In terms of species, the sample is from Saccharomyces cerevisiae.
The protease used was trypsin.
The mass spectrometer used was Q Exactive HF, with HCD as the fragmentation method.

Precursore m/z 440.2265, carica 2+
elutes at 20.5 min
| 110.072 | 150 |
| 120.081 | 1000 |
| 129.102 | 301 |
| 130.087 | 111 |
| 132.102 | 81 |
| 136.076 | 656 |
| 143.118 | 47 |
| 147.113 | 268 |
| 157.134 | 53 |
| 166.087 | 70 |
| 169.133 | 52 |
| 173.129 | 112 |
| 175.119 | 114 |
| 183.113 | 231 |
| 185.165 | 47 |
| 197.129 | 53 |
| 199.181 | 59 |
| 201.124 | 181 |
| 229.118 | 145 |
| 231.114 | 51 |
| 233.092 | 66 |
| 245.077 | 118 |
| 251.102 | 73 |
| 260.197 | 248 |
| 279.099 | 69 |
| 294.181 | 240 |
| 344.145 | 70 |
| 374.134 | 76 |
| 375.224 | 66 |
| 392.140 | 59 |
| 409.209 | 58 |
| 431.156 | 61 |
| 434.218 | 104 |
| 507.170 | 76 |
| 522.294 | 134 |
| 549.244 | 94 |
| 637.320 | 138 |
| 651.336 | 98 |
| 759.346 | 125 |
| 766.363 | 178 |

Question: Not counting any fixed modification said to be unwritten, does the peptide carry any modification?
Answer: The answer is no.

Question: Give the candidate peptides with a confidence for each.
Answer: LDEFDLK
Posterior probability: 0.99

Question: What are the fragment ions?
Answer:
147.113	y1
260.197	y2
375.224	y3
522.294	y4
651.336	y5
766.363	y6
229.118	b2
129.102	y1-H2O
130.087	y1-NH3
201.124	a2
245.077	int DE
507.170	int DEFD
120.081	F immonium

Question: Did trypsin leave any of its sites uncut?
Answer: Missed cleavages: none.

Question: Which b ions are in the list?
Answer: b2.

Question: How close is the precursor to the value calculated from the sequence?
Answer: The calculated m/z comes out at 440.2266, for an error of -0.1 ppm.

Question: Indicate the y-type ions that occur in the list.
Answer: y1, y2, y3, y4, y5 and y6.